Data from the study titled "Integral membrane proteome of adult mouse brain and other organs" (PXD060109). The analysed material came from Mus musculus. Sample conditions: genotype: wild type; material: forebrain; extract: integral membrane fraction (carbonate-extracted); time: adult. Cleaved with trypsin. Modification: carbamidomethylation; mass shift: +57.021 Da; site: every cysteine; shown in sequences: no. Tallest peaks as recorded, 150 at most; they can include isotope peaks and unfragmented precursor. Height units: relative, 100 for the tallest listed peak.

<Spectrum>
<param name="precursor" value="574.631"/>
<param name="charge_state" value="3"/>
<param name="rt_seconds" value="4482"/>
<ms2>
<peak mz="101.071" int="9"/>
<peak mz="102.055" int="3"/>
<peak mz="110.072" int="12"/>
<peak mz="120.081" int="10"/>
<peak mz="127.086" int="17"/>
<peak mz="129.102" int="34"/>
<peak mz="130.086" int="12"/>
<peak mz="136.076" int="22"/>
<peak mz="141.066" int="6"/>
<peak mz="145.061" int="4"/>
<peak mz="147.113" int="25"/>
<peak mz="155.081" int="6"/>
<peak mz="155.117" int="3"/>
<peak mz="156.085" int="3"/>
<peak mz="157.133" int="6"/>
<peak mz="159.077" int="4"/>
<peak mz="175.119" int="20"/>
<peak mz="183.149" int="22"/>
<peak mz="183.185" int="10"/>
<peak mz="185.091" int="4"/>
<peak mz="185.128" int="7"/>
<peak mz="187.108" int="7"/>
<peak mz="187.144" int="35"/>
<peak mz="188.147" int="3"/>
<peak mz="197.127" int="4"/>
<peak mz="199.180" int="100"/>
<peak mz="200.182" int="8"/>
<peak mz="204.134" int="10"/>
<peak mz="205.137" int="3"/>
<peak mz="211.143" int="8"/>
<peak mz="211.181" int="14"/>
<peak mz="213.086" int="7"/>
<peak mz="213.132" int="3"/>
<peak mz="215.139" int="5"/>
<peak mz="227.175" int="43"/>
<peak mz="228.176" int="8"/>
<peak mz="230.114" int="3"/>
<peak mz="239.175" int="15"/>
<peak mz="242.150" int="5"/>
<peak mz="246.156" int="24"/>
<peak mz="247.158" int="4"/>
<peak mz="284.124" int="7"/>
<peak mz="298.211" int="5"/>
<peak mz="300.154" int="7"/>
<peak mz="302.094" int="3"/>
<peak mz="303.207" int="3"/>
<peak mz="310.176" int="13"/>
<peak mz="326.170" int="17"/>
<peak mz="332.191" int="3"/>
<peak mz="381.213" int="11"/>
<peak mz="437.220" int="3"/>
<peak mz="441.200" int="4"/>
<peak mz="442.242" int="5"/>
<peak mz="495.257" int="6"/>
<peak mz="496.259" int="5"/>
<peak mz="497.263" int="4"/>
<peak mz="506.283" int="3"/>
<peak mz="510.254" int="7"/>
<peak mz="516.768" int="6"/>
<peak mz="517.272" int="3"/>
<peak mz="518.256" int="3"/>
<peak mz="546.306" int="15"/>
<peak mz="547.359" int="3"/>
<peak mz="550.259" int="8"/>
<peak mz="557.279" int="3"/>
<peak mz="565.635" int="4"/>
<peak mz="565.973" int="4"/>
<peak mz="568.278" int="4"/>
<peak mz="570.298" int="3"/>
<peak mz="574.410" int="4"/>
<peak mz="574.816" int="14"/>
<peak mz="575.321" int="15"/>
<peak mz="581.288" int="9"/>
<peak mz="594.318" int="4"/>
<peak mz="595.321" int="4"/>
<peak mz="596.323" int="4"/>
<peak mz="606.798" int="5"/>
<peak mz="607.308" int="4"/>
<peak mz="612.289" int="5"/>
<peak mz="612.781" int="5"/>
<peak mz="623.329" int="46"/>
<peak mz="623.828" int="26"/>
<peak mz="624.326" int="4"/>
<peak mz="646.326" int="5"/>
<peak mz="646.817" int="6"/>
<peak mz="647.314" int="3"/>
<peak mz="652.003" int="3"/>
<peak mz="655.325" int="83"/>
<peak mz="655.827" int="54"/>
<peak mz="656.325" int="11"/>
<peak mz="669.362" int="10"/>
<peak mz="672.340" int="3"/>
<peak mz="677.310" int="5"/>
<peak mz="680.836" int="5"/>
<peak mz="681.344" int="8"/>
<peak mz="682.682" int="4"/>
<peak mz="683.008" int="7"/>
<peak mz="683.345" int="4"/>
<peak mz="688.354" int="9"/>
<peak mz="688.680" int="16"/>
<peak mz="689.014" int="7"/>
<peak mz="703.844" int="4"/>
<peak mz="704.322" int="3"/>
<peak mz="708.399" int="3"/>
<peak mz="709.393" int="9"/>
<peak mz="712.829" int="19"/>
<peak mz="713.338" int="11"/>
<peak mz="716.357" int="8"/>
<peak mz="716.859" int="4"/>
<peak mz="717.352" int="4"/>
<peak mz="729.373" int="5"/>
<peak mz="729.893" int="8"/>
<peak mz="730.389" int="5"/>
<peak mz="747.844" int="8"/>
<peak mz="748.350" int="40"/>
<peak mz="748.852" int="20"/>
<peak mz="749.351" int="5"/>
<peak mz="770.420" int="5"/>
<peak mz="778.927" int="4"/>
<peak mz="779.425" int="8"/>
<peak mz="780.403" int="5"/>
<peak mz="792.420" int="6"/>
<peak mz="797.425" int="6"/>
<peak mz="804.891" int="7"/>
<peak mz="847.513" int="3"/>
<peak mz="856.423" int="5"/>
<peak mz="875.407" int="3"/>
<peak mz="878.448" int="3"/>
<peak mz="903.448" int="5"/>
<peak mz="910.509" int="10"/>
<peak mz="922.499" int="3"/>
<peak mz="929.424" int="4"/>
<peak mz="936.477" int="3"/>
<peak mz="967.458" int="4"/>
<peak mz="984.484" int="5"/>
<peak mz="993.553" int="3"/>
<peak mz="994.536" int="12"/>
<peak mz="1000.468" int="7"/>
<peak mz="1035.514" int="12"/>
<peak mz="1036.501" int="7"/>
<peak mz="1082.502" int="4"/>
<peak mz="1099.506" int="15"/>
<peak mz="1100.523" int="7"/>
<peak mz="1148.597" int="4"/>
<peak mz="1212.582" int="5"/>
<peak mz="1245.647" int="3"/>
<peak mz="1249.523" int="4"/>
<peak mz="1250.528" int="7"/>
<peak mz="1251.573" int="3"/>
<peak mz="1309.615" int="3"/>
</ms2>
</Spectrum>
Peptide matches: {"ILADPLDQM(ox)KAEAYK": 0.99}
Mods: oxidation on M9
Molecular formula: C76H124N18O25S
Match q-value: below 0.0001
Source protein: Reticulon-1 (Rtn1, Q8K0T0)
Protein positions: 181-195
Precursor neutral mass: 1720.871 Da
Stretches of unproven order: none
Fragment assignments: imm. Q 101.071, imm. E 102.055, y1-H2O 129.102, y1-NH3 130.086, imm. Y 136.076, y1 147.113, int LA-CO 157.133, int PL-CO 183.149, int DP-CO 185.091, int LA 185.128, a2 199.180, a2 13C 200.182, int PL 211.143, int DP 213.086, b2 227.175, b2 13C 228.176, int ADP 284.124, b3 298.211, int LAD 300.154, y2 310.176, int DPL 326.170, y3 381.213, int DPLD 441.200, y4 510.254, y9-CH4SO^2 518.256, y9^2 550.259, y5 581.288, y10^2 606.798, y11-CH4SO^2 623.329, y11-CH4SO^2 13C 623.828, y11-CH4SO^2 13C2 624.326, y11-H2O^2 646.326, y11-NH3^2 646.817, y11-NH3^2 13C 647.314, y11^2 655.325, y11^2 13C 655.827, y11^2 13C2 656.325, y12-CH4SO^2 680.836, y12-NH3^2 704.322, y6 709.393, y12^2 712.829, y13-CH4SO^2 716.357, y13-CH4SO^2 13C 716.859, y13^2 748.350, y13^2 13C 748.852, y13^2 13C2 749.351, y7-CH4SO 792.420, y14^2 804.891, y7 856.423, y8-NH3 967.458, y8 984.484, y9-CH4SO 1035.514, y9 1099.506, y10-CH4SO 1148.597, y10 1212.582, y11-CH4SO 1245.647